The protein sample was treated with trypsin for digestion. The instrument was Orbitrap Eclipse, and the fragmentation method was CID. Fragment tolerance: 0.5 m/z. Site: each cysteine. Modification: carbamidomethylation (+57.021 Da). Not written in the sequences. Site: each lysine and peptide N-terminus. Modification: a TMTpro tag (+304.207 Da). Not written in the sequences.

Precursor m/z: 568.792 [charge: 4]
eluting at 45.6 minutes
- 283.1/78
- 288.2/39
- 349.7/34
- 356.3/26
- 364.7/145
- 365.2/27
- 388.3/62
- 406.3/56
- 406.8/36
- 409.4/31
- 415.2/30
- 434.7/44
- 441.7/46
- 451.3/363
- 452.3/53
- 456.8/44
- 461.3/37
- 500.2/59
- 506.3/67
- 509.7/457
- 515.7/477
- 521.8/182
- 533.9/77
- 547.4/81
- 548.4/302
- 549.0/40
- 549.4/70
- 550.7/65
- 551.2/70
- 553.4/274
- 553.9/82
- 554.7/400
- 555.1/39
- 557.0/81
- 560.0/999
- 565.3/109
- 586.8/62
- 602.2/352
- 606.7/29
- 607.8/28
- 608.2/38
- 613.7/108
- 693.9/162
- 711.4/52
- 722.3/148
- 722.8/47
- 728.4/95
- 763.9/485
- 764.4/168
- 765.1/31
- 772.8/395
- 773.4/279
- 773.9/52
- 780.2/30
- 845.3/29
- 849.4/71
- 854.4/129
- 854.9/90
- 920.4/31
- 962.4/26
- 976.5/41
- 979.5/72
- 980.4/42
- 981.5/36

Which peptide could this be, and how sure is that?
QQHIACPSCGTYNK (99%)

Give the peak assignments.
763.9 b11-H2O++, 772.8 b11++, 451.3 y1, 548.4 y2-NH3, 521.8 b6++, 693.9 b9++, 722.3 b10++ or y10-H2O++, 364.7 y3++, 854.4 b12++, 565.3 y2, 613.7 b8++, 728.4 y3, 547.4 y2-H2O, 452.3 y1 isotope

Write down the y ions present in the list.
y1, y2 and y3.

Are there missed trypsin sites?
Count: 0.

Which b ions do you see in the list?
b6, b8, b9, b11 and b12.